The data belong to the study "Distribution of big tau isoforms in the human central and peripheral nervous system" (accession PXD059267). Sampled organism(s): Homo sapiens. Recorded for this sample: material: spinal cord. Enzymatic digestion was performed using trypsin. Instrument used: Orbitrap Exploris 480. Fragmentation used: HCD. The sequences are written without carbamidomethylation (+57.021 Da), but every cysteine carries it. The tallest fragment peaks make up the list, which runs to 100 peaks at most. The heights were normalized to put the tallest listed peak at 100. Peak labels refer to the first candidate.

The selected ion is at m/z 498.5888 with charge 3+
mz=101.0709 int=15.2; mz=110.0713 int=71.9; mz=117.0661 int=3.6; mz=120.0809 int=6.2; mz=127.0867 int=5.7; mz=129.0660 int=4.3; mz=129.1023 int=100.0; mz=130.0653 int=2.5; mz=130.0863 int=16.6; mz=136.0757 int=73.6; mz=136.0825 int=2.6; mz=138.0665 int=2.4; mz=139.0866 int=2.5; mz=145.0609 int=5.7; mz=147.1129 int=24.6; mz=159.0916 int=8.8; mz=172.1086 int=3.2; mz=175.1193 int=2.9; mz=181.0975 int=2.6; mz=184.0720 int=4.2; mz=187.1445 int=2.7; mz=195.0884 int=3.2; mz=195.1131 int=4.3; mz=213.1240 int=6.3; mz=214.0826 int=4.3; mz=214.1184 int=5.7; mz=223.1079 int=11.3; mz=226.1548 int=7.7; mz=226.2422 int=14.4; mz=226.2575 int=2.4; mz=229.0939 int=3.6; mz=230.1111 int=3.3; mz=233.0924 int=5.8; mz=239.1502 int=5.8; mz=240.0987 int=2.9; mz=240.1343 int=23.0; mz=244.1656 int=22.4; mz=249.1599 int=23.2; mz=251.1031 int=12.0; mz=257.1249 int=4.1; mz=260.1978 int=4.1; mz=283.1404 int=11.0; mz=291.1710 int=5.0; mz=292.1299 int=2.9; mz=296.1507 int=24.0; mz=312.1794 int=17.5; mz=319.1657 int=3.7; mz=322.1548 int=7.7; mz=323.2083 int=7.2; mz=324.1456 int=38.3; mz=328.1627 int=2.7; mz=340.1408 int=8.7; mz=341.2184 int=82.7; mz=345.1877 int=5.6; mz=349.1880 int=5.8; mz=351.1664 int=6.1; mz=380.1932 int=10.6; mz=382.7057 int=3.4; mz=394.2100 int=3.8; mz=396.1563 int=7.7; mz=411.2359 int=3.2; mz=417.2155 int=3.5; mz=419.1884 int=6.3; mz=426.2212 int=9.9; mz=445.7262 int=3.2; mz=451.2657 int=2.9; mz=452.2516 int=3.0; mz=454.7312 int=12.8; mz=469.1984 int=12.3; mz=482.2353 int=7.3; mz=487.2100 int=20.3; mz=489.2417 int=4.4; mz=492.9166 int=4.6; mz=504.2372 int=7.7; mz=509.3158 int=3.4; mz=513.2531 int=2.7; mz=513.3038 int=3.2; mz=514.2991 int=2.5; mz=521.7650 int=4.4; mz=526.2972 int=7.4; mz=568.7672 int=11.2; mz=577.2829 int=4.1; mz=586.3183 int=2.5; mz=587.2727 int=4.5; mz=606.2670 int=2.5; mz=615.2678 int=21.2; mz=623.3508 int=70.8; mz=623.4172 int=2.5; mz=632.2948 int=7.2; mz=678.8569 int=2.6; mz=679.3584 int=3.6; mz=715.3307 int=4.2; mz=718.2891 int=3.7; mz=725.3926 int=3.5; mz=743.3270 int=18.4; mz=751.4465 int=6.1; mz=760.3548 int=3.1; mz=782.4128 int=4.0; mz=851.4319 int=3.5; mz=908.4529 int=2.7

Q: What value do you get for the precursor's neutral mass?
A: The calculation (m/z − 1.00728) × 3 returns 1492.745 Da.

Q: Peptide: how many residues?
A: Length: 12 residues.

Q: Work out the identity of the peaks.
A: 147.1129 y1, 244.1656 y2, 341.2184 y3, 526.2972 y5, 623.3508 y6, 312.1794 y6++, 751.4465 y7, 678.8569 y11++, 324.1456 b2, 487.2100 b3, 615.2678 b4, 743.3270 b5, 513.2531 b8++, 577.2829 b9++, 129.1023 y1-H2O, 130.0863 y1-NH3, 226.1548 y2-H2O, 323.2083 y3-H2O, 451.2657 y4-H2O, 452.2516 y4-NH3, 469.1984 b3-H2O, 568.7672 b9-NH3++, 296.1507 a2, 587.2727 a4, 715.3307 a5, 492.9166 p-NH3+++, 195.1131 internal-PP, 257.1249 internal-QQ, 283.1404 internal-PGQ, 292.1299 internal-YQ, 380.1932 internal-PGQP, 411.2359 internal-QKPG, 606.2670 internal-WYQQ, 101.0709 imm(Q), 110.0713 imm(H), 136.0757 imm(Y), 159.0916 imm(W), 679.3584 y11++ isotope

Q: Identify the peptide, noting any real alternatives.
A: HWYQQKPGQPPK (confidence 90%)

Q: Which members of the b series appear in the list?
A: b2, b3, b4, b5, b8 and b9.

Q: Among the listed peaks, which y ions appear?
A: y1, y2, y3, y5, y6, y7 and y11.

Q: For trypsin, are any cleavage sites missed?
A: No site was missed.

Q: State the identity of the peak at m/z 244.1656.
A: m/z: 244.1656 | Ion: y2 | Description: the last 2 residues (PK), charge 1+